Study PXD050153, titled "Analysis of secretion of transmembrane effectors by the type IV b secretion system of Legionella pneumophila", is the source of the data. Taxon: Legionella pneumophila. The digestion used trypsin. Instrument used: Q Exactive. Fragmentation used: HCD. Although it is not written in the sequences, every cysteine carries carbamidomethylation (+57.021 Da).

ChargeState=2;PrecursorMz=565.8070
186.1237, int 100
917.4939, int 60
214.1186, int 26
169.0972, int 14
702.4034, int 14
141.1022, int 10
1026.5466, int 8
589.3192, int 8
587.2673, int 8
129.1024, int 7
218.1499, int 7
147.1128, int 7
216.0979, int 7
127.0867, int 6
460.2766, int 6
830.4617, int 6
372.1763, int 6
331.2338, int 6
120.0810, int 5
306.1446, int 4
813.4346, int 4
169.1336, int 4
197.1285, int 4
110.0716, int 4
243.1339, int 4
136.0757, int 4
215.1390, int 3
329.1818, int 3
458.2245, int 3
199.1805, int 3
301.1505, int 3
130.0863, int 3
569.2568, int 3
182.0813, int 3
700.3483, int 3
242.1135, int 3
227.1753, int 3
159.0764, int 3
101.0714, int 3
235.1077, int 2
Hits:
1. NVSQLEEIAK (almost certain, 99%)
Modified residues: none | Formula: C48H83N13O18 | Calculated monoisotopic mass: 1129.5979 Da | Mass error: +1.4 ppm | Backbone bonds with an ion: 8 of 9 | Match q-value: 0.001 | Taxon: Legionella pneumophila | Observed mass: 1129.599 Da | Order taken from the database: N1-V2
Labelled peaks: {"101.07": "Q immonium", "129.10": "y(1)-H2O", "130.09": "y(1)-NH3", "147.11": "y(1)", "186.12": "a(2)", "214.12": "b(2)", "215.14": "LE-CO internal", "216.10": "SQ internal", "218.15": "y(2)", "243.13": "LE internal", "301.15": "b(3)", "329.18": "SQL internal", "331.23": "y(3)", "372.18": "LEE internal", "458.22": "SQLE internal", "460.28": "y(4)", "589.32": "y(5)", "702.40": "y(6)", "813.43": "y(7)-NH3", "830.46": "y(7)", "917.49": "y(8)"}